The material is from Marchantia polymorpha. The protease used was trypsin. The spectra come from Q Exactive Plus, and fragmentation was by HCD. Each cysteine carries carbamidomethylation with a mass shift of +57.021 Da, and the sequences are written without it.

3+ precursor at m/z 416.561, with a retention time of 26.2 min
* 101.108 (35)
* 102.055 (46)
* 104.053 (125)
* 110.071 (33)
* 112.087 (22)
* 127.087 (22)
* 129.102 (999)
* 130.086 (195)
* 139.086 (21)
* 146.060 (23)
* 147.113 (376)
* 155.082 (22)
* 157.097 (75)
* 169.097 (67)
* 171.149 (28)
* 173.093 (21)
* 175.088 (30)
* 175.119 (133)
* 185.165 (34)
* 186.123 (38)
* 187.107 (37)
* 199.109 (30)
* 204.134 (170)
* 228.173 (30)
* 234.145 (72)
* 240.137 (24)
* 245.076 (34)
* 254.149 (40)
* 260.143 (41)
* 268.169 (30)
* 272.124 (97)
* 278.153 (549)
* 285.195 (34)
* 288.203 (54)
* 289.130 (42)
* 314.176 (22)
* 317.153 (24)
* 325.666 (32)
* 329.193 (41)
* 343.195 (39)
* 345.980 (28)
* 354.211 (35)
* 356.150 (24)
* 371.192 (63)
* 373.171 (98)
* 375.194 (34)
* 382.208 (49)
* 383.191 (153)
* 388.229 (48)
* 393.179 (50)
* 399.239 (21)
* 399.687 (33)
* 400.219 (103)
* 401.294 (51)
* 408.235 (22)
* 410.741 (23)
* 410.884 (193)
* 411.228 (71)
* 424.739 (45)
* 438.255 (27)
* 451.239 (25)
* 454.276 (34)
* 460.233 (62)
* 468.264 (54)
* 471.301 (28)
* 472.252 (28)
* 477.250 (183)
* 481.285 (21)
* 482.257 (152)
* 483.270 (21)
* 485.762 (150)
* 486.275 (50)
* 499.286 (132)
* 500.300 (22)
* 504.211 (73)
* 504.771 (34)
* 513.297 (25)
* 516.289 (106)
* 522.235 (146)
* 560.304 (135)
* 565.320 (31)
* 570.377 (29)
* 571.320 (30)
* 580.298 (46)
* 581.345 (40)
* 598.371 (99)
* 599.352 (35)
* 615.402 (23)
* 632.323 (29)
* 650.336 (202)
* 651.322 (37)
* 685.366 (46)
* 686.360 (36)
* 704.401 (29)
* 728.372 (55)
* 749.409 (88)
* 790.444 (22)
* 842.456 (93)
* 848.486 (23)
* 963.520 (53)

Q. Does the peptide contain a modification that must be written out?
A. The answer is no.

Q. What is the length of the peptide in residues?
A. Number of residues: 11.

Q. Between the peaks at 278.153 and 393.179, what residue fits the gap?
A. A residue mass of 115.027, that of aspartate (D), matches the observed gap of 115.026.

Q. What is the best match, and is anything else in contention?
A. KGVDVVKEDMK, very strong

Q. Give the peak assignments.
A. 147.113 y1; 278.153 y2; 393.179 y3; 325.666 y5(2+); 375.194 y6(2+); 186.123 b2; 285.195 b3; 400.219 b4; 499.286 b5; 485.762 b9(2+); 129.102 y1-H2O; 130.086 y1-NH3; 260.143 y2-H2O; 504.211 y4-H2O; 169.097 b2-NH3; 268.169 b3-NH3; 382.208 b4-H2O; 383.191 b4-NH3; 482.257 b5-NH3; 477.250 b9-NH3(2+); 101.108 a1; 410.884 precursor-NH3(3+); 272.124 internal GVD; 371.192 internal GVDV; 373.171 internal KED; 102.055 immonium E; 104.053 immonium M

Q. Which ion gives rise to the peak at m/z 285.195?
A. m/z 285.195: b3, the first 3 residues (KGV), charge 1+.

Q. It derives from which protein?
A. Flavodoxin-like domain-containing protein (AXG93_1052s1090, A0A176VWM7), residues 351 to 361 (other genes whose proteins hold it: 1).